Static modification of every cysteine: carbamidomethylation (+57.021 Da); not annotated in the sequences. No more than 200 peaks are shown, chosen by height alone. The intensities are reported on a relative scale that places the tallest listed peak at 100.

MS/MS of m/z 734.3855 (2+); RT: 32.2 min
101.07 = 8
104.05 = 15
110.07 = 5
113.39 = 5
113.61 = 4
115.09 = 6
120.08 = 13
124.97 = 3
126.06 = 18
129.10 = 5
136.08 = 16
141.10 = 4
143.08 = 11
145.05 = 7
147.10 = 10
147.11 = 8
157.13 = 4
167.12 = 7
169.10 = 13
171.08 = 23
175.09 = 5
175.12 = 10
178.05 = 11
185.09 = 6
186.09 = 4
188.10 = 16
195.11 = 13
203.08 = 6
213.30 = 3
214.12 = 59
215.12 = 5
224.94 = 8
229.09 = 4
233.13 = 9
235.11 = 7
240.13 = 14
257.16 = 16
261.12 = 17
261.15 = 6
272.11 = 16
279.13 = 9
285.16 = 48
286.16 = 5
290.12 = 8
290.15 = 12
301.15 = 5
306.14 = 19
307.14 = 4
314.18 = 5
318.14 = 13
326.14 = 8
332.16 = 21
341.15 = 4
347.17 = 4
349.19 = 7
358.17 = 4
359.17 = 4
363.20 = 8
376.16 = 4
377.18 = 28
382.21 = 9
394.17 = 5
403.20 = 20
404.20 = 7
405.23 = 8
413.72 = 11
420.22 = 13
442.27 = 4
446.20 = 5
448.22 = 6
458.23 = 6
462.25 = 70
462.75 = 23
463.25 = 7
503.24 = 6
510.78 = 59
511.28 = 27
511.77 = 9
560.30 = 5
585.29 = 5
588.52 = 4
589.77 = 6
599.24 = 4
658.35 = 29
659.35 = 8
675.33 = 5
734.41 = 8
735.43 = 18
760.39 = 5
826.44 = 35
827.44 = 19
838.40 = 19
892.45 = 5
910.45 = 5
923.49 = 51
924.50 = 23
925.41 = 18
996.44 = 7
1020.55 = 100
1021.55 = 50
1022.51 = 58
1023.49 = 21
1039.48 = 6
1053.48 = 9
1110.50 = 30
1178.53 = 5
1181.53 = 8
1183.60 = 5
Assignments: a2 at 115.09, y1-H2O at 129.10, immonium Y at 136.08, b2 at 143.08, y1 at 147.11, internal-AGG at 186.09, b3 at 214.12, b3 isotope at 215.12, a4 at 257.16, y3 at 261.15, b4 at 285.16, b4 isotope at 286.16, internal-SAAA at 301.15, internal-AAY at 306.14, y4-H2O at 314.18, internal-AYP at 332.16, internal-PPPA at 363.20, internal-AAAY at 377.18, internal-AAYP at 403.20, internal-AAYP isotope at 404.20, y10++ at 413.72, a5 at 420.22, b5 at 448.22, y11++ at 462.25, y11++ isotope at 462.75, y11++ 2nd isotope at 463.25, y12++ at 510.78, y12++ isotope at 511.28, y8 at 658.35, y8 isotope at 659.35, y10 at 826.44, y10 isotope at 827.44, y11 at 923.49, y12 at 1020.55, y12 isotope at 1021.55
Assignment: AAAAYPPPAPSAAAGGK
Reliability: 0.99
Elemental formula: C66H102N18O20
Calculated mass: 1466.7518 Da
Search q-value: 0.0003
Source protein: non-specific serine/threonine protein kinase (CHLRE_12g560350v5, A0A2K3D5H6)
Protein positions: 389-405
Species: Chlamydomonas reinhardtii
Stretches of unproven order: P8-A9, P10-A14

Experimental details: The sample was prepared from Chlamydomonas reinhardtii. Sample details: strain: 21gr (CC-1690, mt+); genotype: wild type; material: cilia. Digestion enzyme: trypsin. Data were collected with HCD fragmentation on Q Exactive HF.